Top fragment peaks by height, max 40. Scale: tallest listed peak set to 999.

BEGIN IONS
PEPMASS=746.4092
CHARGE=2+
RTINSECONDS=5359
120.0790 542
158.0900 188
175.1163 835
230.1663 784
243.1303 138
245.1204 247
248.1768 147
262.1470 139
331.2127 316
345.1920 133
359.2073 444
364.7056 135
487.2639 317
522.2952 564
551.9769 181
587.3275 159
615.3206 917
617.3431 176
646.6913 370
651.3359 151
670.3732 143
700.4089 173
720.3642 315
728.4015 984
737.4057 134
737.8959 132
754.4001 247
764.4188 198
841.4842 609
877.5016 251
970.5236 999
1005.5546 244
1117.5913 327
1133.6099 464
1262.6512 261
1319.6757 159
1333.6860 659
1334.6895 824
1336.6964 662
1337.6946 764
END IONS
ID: (tmt)-EQQLLEFLSR (99%)
Protein match: Tetratricopeptide repeat protein 5 (Ttc5, Q99LG4); Precursor neutral mass: 1490.804 Da; Stretches of unproven order: none
Peak identities: 120.08: F immonium, 158.09: y1-NH3, 175.12: y1, 230.17: intact tag, 243.13: internal LE, 245.12: y2-NH3, 262.15: y2, 331.21: a1, 359.21: b1, 487.26: b2, 522.30: y4, 587.33: a3, 615.32: b3, 651.34: y5, 700.41: a4, 728.40: b4, 737.41: precursor-H2O(2+), 737.90: precursor-NH3(2+), 764.42: y6, 841.48: b5, 877.50: y7, 970.52: b6, 1005.55: y8, 1117.59: b7, 1133.61: y9

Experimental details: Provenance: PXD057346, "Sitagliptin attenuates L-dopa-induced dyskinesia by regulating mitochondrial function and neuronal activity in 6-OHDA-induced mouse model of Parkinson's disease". Organism: Mus musculus. Conditions of this sample: run type: fraction series; material: striatum; mixed conditions: vehicle + L-dopa and sitagliptin + L-dopa; fraction: fraction 05. The sample was digested using trypsin. Note that the data were acquired on Orbitrap Exploris 240 with HCD fragmentation.